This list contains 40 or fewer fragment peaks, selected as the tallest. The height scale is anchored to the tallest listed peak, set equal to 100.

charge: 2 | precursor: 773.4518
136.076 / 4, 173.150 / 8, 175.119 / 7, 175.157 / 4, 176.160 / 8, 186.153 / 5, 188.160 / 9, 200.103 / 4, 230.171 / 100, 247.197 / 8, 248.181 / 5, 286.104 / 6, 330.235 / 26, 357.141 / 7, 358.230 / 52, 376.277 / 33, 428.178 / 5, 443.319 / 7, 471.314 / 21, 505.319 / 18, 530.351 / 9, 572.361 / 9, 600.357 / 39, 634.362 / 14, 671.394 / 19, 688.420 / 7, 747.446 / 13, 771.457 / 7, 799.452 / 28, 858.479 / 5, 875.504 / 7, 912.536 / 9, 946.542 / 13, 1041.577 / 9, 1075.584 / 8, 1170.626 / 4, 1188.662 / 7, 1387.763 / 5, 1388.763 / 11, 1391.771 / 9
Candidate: [TMT6plex]-QLEAQLEEK[TMT6plex] (very strong)
PTMs: a TMT 6/10/11-plex tag on the N-terminus and a TMT 6/10/11-plex tag on K9 | Molecular formula: C62[13C]8H118N14[15N]2O22 | Precursor error: +4.8 ppm | Explained intensity: 79% | Bond coverage: 8 of 8 | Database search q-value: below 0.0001 | Taxon: Mus musculus | Stretches of unproven order: none
Interpreted peaks: 376.277 = y1; 505.319 = y2; 634.362 = y3; 747.446 = y4; 875.504 = y5; 946.542 = y6; 1075.584 = y7; 1188.662 = y8; 358.230 = b1; 471.314 = b2; 600.357 = b3; 671.394 = b4; 799.452 = b5; 912.536 = b6; 1041.577 = b7; 1170.626 = b8; 858.479 = y5-NH3; 330.235 = a1; 443.319 = a2; 572.361 = a3; 771.457 = a5; 200.103 = internal AQ; 230.171 = intact tag

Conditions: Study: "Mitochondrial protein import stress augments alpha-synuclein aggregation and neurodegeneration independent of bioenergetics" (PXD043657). Sample origin: Mus musculus. Conditions of this sample: material: spinal cord, Triton X-100 insoluble fraction; extract: 0.5% Triton X-100 insoluble fraction. Proteins were digested with trypsin. What were the spectra measured on? Orbitrap Fusion Lumos.